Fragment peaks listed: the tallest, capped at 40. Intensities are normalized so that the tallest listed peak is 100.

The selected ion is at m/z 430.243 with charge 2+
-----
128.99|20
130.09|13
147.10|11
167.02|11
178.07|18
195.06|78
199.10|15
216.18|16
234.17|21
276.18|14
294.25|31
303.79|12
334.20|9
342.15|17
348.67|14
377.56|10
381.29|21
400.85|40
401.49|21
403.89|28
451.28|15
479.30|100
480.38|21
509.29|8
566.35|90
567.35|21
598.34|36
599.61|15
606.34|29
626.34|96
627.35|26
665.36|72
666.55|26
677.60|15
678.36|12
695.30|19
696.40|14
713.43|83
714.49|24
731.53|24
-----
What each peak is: 147.10 = y1, 234.17 = y2, 381.29 = y3, 509.29 = y4, 606.34 = y5, 303.79 = y5 2+, 479.30 = b4, 626.34 = b5, 713.43 = b6, 216.18 = y2-H2O, 334.20 = b3-NH3, 695.30 = b6-H2O, 451.28 = a4, 480.38 = b4 isotope, 627.35 = b5 isotope, 714.49 = b6 isotope
Proposed sequence: [Delta:H(2)C(2)]-RAPQFSK
How sure: 0.90
Modifications: an acetaldehyde adduct on the N-terminus; Monoisotopic mass: 858.4712 Da; Explained intensity: 44%; Bond coverage: 5 of 6; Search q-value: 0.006; Source protein: Small ribosomal subunit protein uS9 (rpsI, P21470); Position in protein: 123-129; Neutral mass: 858.471 Da; Residues whose order the peaks leave open: R1-A2

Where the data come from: The sample was obtained from Bacillus subtilis subsp. subtilis str. 168. Sample conditions: strain: 168; material: cells; medium: LB; extract: anti-FLAG affinity pull-down, in-gel tryptic digest. Proteolysis was carried out with trypsin. Mass spectrometer: Q Exactive Plus. Fragment tolerance: 0.5 m/z.